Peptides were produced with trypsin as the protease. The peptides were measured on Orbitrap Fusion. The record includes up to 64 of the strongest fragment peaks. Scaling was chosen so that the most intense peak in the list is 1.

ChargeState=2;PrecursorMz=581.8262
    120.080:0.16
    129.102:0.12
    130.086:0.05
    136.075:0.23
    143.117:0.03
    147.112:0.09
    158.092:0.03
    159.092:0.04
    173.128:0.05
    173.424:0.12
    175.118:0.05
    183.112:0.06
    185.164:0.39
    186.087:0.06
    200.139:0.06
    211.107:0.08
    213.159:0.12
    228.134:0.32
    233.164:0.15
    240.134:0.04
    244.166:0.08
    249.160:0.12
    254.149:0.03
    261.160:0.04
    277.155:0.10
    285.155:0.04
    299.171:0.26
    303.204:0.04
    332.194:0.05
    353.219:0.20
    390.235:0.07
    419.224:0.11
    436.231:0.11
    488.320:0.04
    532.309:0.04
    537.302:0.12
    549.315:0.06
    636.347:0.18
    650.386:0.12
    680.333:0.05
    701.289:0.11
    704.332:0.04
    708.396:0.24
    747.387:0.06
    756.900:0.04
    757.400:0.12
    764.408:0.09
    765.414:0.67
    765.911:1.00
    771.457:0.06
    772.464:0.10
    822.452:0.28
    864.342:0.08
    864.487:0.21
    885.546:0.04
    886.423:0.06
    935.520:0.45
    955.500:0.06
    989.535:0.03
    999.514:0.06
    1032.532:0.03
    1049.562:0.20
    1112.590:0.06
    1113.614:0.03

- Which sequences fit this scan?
  INAVDIFSGVK, probability 99%

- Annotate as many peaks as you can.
  y1 +K at 147.112 | y3 +GV at 303.204 | y4 +S at 390.235 | y5 +F at 537.302 | y6 +I at 650.386 | y7 +D at 765.414 | y8 +V at 864.487 | y9 +A at 935.520 | y10 +N at 1049.562 | b2 +IN at 228.134 | b3 +A at 299.171 | y1-H2O at 129.102 | y1-NH3 at 130.086 | y10-NH3 at 1032.532 | b2-NH3 at 211.107 | b10-NH3 at 999.514 | a2 at 200.139 | internal NAV at 285.155 | F immonium at 120.080

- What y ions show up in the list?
  y1, y3, y4, y5, y6, y7, y8, y9 and y10.